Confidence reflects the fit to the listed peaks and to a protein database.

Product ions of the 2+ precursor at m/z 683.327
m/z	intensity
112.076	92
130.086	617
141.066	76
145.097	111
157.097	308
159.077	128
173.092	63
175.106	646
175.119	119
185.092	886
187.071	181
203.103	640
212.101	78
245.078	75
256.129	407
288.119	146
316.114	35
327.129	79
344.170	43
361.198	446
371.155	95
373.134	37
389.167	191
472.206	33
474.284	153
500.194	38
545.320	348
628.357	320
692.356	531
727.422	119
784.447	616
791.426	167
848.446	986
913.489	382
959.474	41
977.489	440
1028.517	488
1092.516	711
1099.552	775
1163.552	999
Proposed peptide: TTADEGVM(ox)ALWR (prob. 0.99)
Formula: C58H92N16O20S
Calculated monoisotopic mass: 1364.6395 Da
Cleavages seen: 10 of 11
Source protein: ADP/ATP translocase (SMACR_08176, A0A8S8ZKH8)
Position in protein: 67-78
Organism: Sordaria macrospora
What each peak is:
112.076	92	none
130.086	617	none
141.066	76	none
145.097	111	internal TA-28
157.097	308	internal GV
159.077	128	internal AD-28
173.092	63	internal TA
175.106	646	a2
175.119	119	y1
185.092	886	b2-18
187.071	181	internal AD
203.103	640	b2
212.101	78	none
245.078	75	internal DE
256.129	407	b3-18
288.119	146	internal TAD
316.114	35	internal ADE
327.129	79	none
344.170	43	y2-17
361.198	446	y2
371.155	95	b4-18
373.134	37	internal ADEG
389.167	191	b4
472.206	33	none
474.284	153	y3
500.194	38	b5-18
545.320	348	y4
628.357	320	y5-64
692.356	531	y5
727.422	119	y6-64
784.447	616	y7-64
791.426	167	y6
848.446	986	y7
913.489	382	y8-64
959.474	41	y8-18
977.489	440	y8
1028.517	488	y9-64
1092.516	711	y9
1099.552	775	y10-64
1163.552	999	y10

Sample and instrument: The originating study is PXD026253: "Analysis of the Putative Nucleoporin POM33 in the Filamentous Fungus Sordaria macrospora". Origin (species): Sordaria macrospora. Sample conditions: material: mycelium; medium: biomalt maize medium (BMM), liquid; time: 3 days growth; extract: anti-TagRFP-T pulldown, in-gel tryptic digest. Digestion of the proteins employed trypsin. The instrument in this experiment was Q Exactive HF. Charge deconvolution was applied to those fragments whose charge was readable.